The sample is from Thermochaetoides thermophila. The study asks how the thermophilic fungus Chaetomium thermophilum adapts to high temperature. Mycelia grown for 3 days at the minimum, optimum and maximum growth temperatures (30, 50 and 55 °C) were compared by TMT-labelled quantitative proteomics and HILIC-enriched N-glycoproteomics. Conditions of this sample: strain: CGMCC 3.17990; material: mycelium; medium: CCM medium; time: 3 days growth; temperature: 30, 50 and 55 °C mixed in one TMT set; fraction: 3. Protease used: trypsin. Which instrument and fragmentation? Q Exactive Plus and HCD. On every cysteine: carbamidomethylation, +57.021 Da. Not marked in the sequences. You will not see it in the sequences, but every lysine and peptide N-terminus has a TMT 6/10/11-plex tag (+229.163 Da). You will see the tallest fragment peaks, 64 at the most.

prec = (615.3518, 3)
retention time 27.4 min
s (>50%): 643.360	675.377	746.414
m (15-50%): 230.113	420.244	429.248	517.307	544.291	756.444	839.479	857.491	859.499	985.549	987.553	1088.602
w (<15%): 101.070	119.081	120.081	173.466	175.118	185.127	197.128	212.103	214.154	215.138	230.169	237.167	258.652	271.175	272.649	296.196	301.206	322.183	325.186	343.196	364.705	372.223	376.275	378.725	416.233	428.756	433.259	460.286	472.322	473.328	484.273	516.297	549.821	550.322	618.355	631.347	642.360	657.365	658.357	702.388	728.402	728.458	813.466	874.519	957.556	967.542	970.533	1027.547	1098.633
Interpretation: ADQVLTQIAGTGATLR 99%
Modifications: only the fixed ones
Calculated monoisotopic mass: 1843.0366 Da
Precursor error: -1.6 ppm
Share of listed intensity explained: 81%
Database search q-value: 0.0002
Source protein: Nucleoporin NUP170 (NUP170, G0S7B6)
Protein positions: 1362-1377
Organism: Chaetomium thermophilum
Measured neutral mass: 1843.034 Da
Stretches of unproven order: A13-L15
Matched peaks: 101.070 Imm-Q, 175.118 y1, 185.127 int. IA, 197.128 int. LT-H2O, 212.103 int. TQ-H2O, 215.138 int. LT, 230.113 int. TQ, 230.169 intact tag, 271.175 y2-NH3, 301.206 b1, 325.186 int. LTQ-H2O, 343.196 int. LTQ, 364.705 y8-H2O++, 372.223 y3-NH3, 416.233 b2, 460.286 y4, 516.297 a3, 517.307 y5, 544.291 b3, 618.355 y6, 643.360 b4, 657.365 y7-H2O, 658.357 y7-NH3, 675.377 y7, 728.402 y8-H2O, 746.414 y8, 756.444 b5, 839.479 b6-H2O, 857.491 b6, 859.499 y9, 957.556 a7, 967.542 b7-H2O, 970.533 y10-NH3, 985.549 b7, 987.553 y10, 1088.602 y11, 1098.633 b8